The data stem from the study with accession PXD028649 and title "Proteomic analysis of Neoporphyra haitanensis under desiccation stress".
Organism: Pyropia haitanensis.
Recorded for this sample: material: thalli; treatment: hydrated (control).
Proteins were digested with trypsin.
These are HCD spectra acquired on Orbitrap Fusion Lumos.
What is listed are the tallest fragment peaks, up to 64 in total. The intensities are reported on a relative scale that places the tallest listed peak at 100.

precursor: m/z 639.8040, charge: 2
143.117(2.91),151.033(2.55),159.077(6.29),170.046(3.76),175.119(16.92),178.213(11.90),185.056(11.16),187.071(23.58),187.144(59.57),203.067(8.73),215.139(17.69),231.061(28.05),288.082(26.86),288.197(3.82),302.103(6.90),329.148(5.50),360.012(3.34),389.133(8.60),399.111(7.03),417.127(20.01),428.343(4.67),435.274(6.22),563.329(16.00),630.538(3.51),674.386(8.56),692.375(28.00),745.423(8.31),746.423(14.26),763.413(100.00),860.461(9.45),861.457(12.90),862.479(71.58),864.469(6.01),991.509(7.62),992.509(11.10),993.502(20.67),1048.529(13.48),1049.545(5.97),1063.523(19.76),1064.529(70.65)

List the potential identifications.
DDGEVAEQFIR
Est. probability: 99%

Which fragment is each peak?
y6	763.413
y7	862.479
b2	231.061
y5	692.375
b3	288.082
int(GE)	187.071
b4	417.127
y1	175.119
y4	563.329
y9	1048.529
a2	203.067
a4	389.133
y8	991.509
b4-18	399.111
int(GE-28)	159.077
y3	435.274
int(AEQ)	329.148

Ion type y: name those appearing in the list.
y1, y3, y4, y5, y6, y7, y8 and y9.

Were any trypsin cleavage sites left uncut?
No.